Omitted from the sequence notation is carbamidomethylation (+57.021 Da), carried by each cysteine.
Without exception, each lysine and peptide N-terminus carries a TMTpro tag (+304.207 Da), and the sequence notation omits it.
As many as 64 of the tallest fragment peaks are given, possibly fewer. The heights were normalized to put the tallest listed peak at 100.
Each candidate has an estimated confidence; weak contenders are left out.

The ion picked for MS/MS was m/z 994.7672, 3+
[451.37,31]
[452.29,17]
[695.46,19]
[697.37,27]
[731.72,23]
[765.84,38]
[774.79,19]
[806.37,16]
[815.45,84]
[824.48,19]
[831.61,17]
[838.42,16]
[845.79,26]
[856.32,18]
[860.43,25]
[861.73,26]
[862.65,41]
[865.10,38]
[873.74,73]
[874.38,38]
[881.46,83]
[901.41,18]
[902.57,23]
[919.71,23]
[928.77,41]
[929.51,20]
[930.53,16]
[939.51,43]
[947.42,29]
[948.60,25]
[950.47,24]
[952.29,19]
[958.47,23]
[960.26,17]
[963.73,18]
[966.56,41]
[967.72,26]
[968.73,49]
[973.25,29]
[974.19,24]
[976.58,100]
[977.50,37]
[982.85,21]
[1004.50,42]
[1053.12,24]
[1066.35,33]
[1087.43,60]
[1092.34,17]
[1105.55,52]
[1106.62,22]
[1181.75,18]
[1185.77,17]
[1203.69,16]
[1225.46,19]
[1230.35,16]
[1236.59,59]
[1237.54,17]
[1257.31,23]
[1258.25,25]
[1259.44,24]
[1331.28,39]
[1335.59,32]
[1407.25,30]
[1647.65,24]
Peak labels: 697.37: y5 | 860.43: y6 | 947.42: y7 | 1004.50: y8 | 1105.55: y9 | 1236.59: y10 | 1335.59: y11 | 862.65: y15^2+ | 901.41: b4 | 1087.43: b5 | 774.79: b10^2+ | 1647.65: b11 | 824.48: b11^2+ | 873.74: b12^2+ | 939.51: b13^2+ | 1331.28: b20^2+ | 929.51: y7-18 | 815.45: b11-18^2+ | 865.10: b12-18^2+ | 1053.12: b16-18^2+ | 451.37: b4^2+ or y3-18 | 1106.62: y9 M+1 | 1237.54: y10 M+1
ID: FECCWN[+0.9840]GSDSVVMTGSYNNFFR
Match confidence: fairly confident, 90%
Modified residues: deamidation on N6 | Chemical formula: C124[13C]7H185N31[15N]2O41S3 | Calculated mass: 2981.2743 Da | Precursor mass error: +1.8 ppm | Bonds covered: 12 of 21 | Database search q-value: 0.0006 | Species: Homo sapiens | Neutral mass: 2981.280 Da | Order not shown by the fragments: F1-C4, N6-G7, S8-S10, N18-F20, F21-R22

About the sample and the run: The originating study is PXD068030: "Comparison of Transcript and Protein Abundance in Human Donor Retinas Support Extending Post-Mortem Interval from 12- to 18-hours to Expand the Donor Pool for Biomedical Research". Taxonomy: Homo sapiens. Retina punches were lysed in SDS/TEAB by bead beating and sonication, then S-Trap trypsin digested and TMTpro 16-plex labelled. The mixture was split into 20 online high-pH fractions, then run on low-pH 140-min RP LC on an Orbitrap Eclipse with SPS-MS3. The sample: material: retina (macular punch inferior to fovea); mixed in multiplex: post-mortem interval 12 h and 18 h, 7 donors; fraction: high pH fraction 27% acetonitrile. Digested with trypsin. Note that the data were acquired on Orbitrap Eclipse with CID fragmentation. The fragment scans are low resolution (about ±0.5 m/z).